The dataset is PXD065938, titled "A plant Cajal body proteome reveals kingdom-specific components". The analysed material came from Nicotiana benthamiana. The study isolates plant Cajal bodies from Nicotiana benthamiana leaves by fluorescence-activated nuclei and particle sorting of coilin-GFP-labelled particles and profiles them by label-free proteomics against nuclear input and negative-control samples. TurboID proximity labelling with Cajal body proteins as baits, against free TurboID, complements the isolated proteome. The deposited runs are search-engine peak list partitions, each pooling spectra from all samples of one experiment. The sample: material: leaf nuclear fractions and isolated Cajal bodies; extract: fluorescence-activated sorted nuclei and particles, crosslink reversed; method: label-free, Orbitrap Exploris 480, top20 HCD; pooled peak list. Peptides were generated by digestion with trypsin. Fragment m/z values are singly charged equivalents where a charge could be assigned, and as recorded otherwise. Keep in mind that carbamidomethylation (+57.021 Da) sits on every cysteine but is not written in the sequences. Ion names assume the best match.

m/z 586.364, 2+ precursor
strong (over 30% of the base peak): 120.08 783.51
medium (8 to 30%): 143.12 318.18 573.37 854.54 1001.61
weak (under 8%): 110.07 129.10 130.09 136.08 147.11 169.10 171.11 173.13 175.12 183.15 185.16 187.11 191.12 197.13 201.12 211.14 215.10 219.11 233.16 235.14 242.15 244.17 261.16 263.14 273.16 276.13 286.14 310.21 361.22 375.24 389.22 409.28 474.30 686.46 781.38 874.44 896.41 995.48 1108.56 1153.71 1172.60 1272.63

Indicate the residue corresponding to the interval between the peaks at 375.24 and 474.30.
Gap of 99.06 observed, consistent with residue mass 99.07 for valine (V).

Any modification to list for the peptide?
Nope.

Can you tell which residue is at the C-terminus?
R, that is, arginine.

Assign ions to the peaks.
y(1): 175.12
y(3): 375.24
y(4): 474.30
y(5): 573.37
y(6): 686.46
y(7): 783.51
y(8): 854.54
y(9): 1001.61
b(2): 171.11
b(3): 318.18
b(4): 389.22
a(2): 143.12
a(4): 361.22
int(AP): 169.10
int(VT-CO): 173.13
int(PI-CO): 183.15
int(FA-CO): 191.12
int(VT): 201.12
int(PI): 211.14
int(FA): 219.11
int(LF-CO): 233.16
int(LF): 261.16
int(PIV): 310.21
int(PIVV): 409.28
imm. F: 120.08

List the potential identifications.
GLFAPIVVVTR - confident, 99%

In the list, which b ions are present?
b2, b3 and b4.